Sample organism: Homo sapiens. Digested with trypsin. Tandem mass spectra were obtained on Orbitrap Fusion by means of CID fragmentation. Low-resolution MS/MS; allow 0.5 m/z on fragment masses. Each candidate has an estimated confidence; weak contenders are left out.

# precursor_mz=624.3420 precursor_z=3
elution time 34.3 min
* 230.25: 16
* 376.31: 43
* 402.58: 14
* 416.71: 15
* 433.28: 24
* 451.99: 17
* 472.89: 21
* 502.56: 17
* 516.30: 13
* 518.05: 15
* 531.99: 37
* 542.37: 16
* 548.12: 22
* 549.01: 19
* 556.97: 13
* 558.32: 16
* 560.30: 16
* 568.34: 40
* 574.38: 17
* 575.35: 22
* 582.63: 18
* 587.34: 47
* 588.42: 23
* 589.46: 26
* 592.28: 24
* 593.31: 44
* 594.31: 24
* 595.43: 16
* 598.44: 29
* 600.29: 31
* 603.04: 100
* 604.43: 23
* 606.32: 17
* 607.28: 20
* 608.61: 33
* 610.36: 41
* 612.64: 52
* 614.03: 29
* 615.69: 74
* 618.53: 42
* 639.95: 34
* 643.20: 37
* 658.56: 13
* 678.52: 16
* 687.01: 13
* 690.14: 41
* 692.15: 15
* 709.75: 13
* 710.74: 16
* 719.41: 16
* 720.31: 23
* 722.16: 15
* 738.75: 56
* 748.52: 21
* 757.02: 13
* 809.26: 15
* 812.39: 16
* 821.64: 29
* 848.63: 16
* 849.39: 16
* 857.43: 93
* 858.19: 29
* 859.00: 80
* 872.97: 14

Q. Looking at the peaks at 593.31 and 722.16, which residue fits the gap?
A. gap=128.85; residue=glutamate (E); residue mass=129.04

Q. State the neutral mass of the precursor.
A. Result 1870.004 Da; calc: (m/z − 1.00728) × 3.

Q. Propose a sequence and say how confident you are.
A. (+229.16)-K(+229.16)PFAC(+57.02)SEC(+57.02)GK(+229.16)
Confidence: very high

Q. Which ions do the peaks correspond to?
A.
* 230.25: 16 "none"
* 376.31: 43 "y1"
* 402.58: 14 "none"
* 416.71: 15 "none"
* 433.28: 24 "y2"
* 451.99: 17 "b4 2+"
* 472.89: 21 "none"
* 502.56: 17 "none"
* 516.30: 13 "none"
* 518.05: 15 "none"
* 531.99: 37 "b5 2+"
* 542.37: 16 "none"
* 548.12: 22 "none"
* 549.01: 19 "none"
* 556.97: 13 "none"
* 558.32: 16 "none"
* 560.30: 16 "none"
* 568.34: 40 "none"
* 574.38: 17 "none"
* 575.35: 22 "b6 2+ or y3-H2O"
* 582.63: 18 "none"
* 587.34: 47 "b1"
* 588.42: 23 "b1 M+1"
* 589.46: 26 "none"
* 592.28: 24 "none"
* 593.31: 44 "y3"
* 594.31: 24 "none"
* 595.43: 16 "none"
* 598.44: 29 "none"
* 600.29: 31 "none"
* 603.04: 100 "none"
* 604.43: 23 "none"
* 606.32: 17 "none"
* 607.28: 20 "none"
* 608.61: 33 "none"
* 610.36: 41 "none"
* 612.64: 52 "none"
* 614.03: 29 "none"
* 615.69: 74 "none"
* 618.53: 42 "parent-H2O 3+"
* 639.95: 34 "b7 2+"
* 643.20: 37 "y9 2+"
* 658.56: 13 "none"
* 678.52: 16 "none"
* 687.01: 13 "none"
* 690.14: 41 "none"
* 692.15: 15 "none"
* 709.75: 13 "none"
* 710.74: 16 "none"
* 719.41: 16 "none"
* 720.31: 23 "none"
* 722.16: 15 "y4"
* 738.75: 56 "none"
* 748.52: 21 "b9 2+"
* 757.02: 13 "none"
* 809.26: 15 "y5"
* 812.39: 16 "none"
* 821.64: 29 "none"
* 848.63: 16 "none"
* 849.39: 16 "none"
* 857.43: 93 "none"
* 858.19: 29 "none"
* 859.00: 80 "none"
* 872.97: 14 "none"

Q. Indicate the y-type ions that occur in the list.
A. y1, y2, y3, y4, y5 and y9.